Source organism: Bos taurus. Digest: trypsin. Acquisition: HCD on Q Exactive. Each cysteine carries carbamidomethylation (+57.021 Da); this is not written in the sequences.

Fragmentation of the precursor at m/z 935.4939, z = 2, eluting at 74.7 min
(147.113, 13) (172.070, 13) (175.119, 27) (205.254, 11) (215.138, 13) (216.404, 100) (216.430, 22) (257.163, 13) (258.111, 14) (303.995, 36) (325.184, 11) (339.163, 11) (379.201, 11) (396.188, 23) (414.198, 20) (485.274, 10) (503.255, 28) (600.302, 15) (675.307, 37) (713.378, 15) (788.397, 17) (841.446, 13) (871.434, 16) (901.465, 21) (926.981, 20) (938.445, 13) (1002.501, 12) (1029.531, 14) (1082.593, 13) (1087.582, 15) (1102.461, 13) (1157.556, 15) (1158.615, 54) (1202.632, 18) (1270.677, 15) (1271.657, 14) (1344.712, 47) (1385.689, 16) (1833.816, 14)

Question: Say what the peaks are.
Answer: y6 675.31 | y4 503.26 | y1 175.12 | y8 901.47 | precursor-NH3++ 926.98 | y7 788.40 | y15++ 871.43 | y12 1385.69 | y11 1270.68 | b5 600.30 | b6 713.38 | y9 1029.53 | b2 257.16 | b9 1082.59 | b7 841.45 | b4 485.27

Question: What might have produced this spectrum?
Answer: KQEVDLQQLIGDAQER
Estimated probability: 90%

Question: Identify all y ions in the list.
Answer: y1, y4, y6, y7, y8, y9, y11, y12 and y15.

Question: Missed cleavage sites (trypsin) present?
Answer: After K1; 1 in total.

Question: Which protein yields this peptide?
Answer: Gasdermin E (GSDME, E1BFC3), residues 120 to 135.

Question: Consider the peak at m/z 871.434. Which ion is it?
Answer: The signal at m/z 871.434 corresponds to y15++, namely the last 15 residues (QEVDLQQLIGDAQER), charge 2+.